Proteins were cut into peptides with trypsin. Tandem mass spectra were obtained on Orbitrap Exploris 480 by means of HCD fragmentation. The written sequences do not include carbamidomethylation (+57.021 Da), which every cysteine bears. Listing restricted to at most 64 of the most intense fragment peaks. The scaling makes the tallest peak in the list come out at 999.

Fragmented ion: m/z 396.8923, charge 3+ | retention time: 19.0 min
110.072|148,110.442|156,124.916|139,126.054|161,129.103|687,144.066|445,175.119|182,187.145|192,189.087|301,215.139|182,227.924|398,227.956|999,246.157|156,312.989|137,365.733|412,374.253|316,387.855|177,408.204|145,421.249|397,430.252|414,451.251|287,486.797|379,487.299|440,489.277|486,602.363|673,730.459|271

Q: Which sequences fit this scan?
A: DTLEKIDKAR 99%

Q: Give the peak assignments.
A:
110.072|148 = unknown,110.442|156 = unknown,124.916|139 = unknown,126.054|161 = unknown,129.103|687 = unknown,144.066|445 = unknown,175.119|182 = y1,187.145|192 = TL-CO internal,189.087|301 = a2,215.139|182 = TL internal,227.924|398 = unknown,227.956|999 = unknown,246.157|156 = y2,312.989|137 = unknown,365.733|412 = y6++,374.253|316 = y3,387.855|177 = unknown,408.204|145 = unknown,421.249|397 = y7-H2O++,430.252|414 = y7++,451.251|287 = unknown,486.797|379 = y8++,487.299|440 = y8++ isotope,489.277|486 = y4,602.363|673 = y5,730.459|271 = y6

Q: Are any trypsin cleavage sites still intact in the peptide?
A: Total missed: 2 (after K5 and K8).

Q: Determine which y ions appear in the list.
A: y1, y2, y3, y4, y5, y6, y7 and y8.

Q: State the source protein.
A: Histone-lysine N-methyltransferase Smyd1 (Smyd1, P97443, Mus musculus), residues 311 to 320 (shared; other genes: 2).